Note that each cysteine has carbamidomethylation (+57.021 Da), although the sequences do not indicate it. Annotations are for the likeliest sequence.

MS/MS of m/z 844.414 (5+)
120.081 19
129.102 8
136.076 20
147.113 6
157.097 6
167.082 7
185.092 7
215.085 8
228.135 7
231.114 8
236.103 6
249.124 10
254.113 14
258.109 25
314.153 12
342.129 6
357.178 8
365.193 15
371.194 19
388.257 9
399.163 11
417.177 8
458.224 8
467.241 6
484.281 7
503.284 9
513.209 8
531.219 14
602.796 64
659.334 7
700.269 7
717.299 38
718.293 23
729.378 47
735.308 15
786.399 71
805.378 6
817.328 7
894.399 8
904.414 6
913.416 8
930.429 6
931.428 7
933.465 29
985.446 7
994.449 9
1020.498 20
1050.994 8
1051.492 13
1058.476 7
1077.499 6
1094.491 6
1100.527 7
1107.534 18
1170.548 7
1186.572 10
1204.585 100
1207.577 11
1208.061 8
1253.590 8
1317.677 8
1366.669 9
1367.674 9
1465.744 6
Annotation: imm F 120.081, y1-H2O 129.102, imm Y 136.076, y1 147.113, internal PS-CO 157.097, internal PS-H2O 167.082, internal PS 185.092, internal VQ 228.135, a2 249.124, internal QE 258.109, internal PED 342.129, internal VQE 357.178, y6^2 365.193, internal QEL 371.194, y3 388.257, b4-H2O 417.177, internal TVQE 458.224, y8^2 467.241, y4 503.284, b5-H2O 531.219, y11^2 602.796, y12^2 659.334, b6-H2O 717.299, b6-NH3 718.293, y6 729.378, b6 735.308, y7 786.399, b16-NH3^2 904.414, b8-H2O 913.416, b8 931.428, y8 933.465, b17-H2O^2 985.446, b17^2 994.449, y9 1020.498, b18^2 1050.994, b18^2 iso1 1051.492, b9 1094.491, b19^2 1100.527, y10 1107.534, y11-H2O 1186.572, y11 1204.585, b21-H2O^2 1207.577, b21-NH3^2 1208.061, y12 1317.677
Hits:
1. EFGTNWPVYMTKPDGTYIVMTVQELLPSSFGPEDLQK (0.90)
PTMs: none | Formula: C193H289N43O59S2 | Theoretical neutral mass: 4217.0377 Da | Intensity explained: 82% | Bonds covered: 16 of 36 | From protein: Cytidine deaminase (CDA, P32320) | Protein's organism: Homo sapiens | Precursor neutral mass: 4217.034 Da

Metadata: The material is from Homo sapiens. The sample was digested using trypsin. Tandem mass spectra were obtained by HCD.